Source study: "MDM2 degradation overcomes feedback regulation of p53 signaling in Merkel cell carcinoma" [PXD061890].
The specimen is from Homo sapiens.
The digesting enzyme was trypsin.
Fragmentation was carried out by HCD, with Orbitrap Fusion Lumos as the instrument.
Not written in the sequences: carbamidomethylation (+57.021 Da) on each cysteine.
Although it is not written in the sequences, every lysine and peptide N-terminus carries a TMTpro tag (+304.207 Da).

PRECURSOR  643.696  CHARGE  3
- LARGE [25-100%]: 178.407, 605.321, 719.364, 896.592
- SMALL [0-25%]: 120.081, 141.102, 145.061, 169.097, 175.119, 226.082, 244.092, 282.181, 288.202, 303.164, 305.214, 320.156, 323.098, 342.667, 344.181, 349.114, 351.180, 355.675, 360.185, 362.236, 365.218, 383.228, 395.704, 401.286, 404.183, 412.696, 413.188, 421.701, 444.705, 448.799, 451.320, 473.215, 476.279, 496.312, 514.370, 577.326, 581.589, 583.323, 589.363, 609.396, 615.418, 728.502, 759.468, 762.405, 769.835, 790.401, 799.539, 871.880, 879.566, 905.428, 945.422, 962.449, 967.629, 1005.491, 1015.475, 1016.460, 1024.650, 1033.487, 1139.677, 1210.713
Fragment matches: [(175.119, "y1 +R"), (288.202, "y2 +I"), (401.286, "y3 +L"), (514.370, "y4 +L"), (615.418, "y5 +T"), (728.502, "y6 +I"), (799.539, "y7 +A"), (896.592, "y8 +P"), (448.799, "y8^2+"), (967.629, "y9 +A"), (1024.650, "y10 +G"), (1139.677, "y11 +N[Deamidated]"), (1210.713, "y12 +A"), (362.236, "b1 +G"), (476.279, "b2 +N"), (605.321, "b3 +E"), (719.364, "b4 +N"), (790.401, "b5 +A"), (905.428, "b6 +N[Deamidated]"), (962.449, "b7 +G"), (1033.487, "b8 +A"), (879.566, "y8-17"), (945.422, "b7-17"), (1015.475, "b8-18"), (1016.460, "b8-17"), (577.326, "a3"), (762.405, "a5"), (1005.491, "a8"), (141.102, "internal-AP-28"), (169.097, "internal-AP"), (226.082, "internal-NE-18"), (244.092, "internal-NE"), (282.181, "internal-PAI"), (383.228, "internal-PAIT"), (496.312, "internal-PAITL"), (609.396, "internal-PAITLL"), (305.214, "cleaved tag")]
Candidate peptides: {"GNENAN[Deamidated]GAPAITLLIR": "near certain, 99%"}
Chemical formula: C77[13C]7H142N22[15N]2O27; Bonds covered: 15 of 15; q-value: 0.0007; Protein: FACT complex subunit SPT16 (SUPT16H, Q9Y5B9); Protein's organism: Homo sapiens; Observed mass: 1928.066 Da